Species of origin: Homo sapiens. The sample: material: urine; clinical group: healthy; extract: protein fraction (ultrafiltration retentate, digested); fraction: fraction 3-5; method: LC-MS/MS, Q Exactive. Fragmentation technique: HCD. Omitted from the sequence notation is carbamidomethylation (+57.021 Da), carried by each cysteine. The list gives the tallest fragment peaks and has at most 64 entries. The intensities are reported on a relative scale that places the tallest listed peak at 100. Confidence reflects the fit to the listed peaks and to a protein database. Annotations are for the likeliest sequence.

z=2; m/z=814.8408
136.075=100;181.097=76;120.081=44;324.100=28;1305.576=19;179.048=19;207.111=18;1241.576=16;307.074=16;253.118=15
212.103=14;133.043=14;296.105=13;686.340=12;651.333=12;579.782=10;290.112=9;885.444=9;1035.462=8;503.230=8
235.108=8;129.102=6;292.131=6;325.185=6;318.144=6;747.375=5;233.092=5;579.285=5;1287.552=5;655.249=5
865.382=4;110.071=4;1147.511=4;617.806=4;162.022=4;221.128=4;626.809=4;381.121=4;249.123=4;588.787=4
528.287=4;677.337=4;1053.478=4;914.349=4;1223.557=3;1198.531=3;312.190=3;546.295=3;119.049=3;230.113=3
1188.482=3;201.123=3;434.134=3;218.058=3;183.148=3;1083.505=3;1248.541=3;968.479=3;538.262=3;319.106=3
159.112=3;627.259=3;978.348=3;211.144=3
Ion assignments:
253.118	y_2
651.333	y_6
885.444	y_8
1147.511	y_10
1305.576	y_12
324.100	b_2
381.121	b_3
978.348	b_8
1188.482	b_10
235.108	y_2-H2O
968.479	y_9-CH4SO
1083.505	y_10-CH4SO
1241.576	y_12-CH4SO
914.349	b_8-CH4SO
296.105	a_2
183.148	PI-CO internal
211.144	PI internal
218.058	CG internal
312.190	PIT internal
319.106	CGT internal
434.134	CGTD internal
110.071	imm(H)
120.081	imm(F)
133.043	imm(C(cam))
136.075	imm(Y)
Plausible peptides:
1. YCGTDM(+15.99)PHPITSFS (prob. 99%)
Elemental formula: C70H101N17O24S2; Monoisotopic mass: 1627.6647 Da; Error: +1.5 ppm; Intensity explained: 51%; Bond coverage: 7 of 13; Species: Homo sapiens; Precursor neutral mass: 1627.667 Da; Residues the ladder does not order: Y1-C2, D5-M6, P7-H8, P9-I10, T11-S12, F13-S14